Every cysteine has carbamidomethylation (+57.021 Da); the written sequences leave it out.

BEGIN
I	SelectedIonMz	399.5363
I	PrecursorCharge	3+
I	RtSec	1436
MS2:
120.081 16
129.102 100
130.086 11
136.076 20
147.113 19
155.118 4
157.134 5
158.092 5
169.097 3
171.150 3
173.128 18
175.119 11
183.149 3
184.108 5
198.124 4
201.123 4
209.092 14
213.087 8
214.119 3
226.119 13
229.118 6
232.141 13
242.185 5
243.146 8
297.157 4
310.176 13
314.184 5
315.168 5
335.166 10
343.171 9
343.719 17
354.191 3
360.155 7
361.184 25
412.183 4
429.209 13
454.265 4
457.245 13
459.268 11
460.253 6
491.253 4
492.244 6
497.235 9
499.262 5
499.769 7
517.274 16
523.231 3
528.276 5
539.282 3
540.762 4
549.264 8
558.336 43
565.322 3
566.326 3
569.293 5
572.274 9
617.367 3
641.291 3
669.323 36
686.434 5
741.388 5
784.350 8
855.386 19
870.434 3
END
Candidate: VNKADPDFYK
Reliability: secure, 99%
Modifications: none
Calculated mass: 1195.5873 Da
Intensity explained: 49%
Cleavages seen: 9 of 9
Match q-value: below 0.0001
Organism: Dicentrarchus labrax
Order not shown by the fragments: none
Interpreted peaks: 147.113 y1, 310.176 y2, 457.245 y3, 572.274 y4, 669.323 y5, 335.166 y5++, 784.350 y6, 855.386 y7, 492.244 y8++, 549.264 y9++, 214.119 b2, 528.276 b5, 129.102 y1-H2O, 130.086 y1-NH3, 198.124 b4-H2O++, 314.184 internal NKA, 315.168 internal KAD, 360.155 internal PDF, 429.209 internal NKAD, 120.081 imm(F), 136.076 imm(Y)

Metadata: This one is from Dicentrarchus labrax. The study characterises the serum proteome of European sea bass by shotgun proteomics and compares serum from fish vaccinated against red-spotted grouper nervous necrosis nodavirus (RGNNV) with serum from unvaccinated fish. Proteins were subjected to digestion with trypsin. Which instrument? Orbitrap Exploris 480.